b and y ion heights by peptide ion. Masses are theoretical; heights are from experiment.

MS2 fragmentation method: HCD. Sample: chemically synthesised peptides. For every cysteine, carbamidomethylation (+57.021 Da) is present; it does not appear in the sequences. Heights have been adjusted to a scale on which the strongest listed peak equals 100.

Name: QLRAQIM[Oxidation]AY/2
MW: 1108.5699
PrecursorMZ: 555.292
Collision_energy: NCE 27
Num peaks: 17
182.081 44 y1
242.150 3 b2
253.118 64 y2
299.177 5 b5++
355.719 28 b6++
398.251 5 b3
400.154 27 y3
429.237 100 b7++
464.755 32 b8++
469.288 4 b4
513.238 6 y4
597.347 29 b5
710.431 56 b6
857.466 59 b7
868.435 9 y7
928.503 22 b8
981.519 1 y8

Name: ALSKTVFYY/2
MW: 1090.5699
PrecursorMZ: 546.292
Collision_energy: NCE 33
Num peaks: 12
182.081 100 y1
185.128 17 b2
272.160 3 b3
345.145 41 y2
400.255 5 b4
492.213 2 y3
501.303 8 b5
600.372 17 b6
747.440 40 b7
820.424 2 y6
907.456 17 y7
910.503 8 b8

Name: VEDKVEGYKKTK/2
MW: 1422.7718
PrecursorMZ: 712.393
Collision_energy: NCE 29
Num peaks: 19
147.113 27 y1
229.118 18 b2
248.160 39 y2
376.255 29 y3
472.240 21 b4
540.824 62 y9++
571.309 53 b5
588.817 18 b10++
598.338 100 y10++
639.340 42 b11++
662.859 31 y11++
700.351 29 b6
724.435 53 y6
853.478 80 y7
920.436 21 b8
952.546 37 y8
1048.531 27 b9
1176.626 29 b10
1195.668 27 y10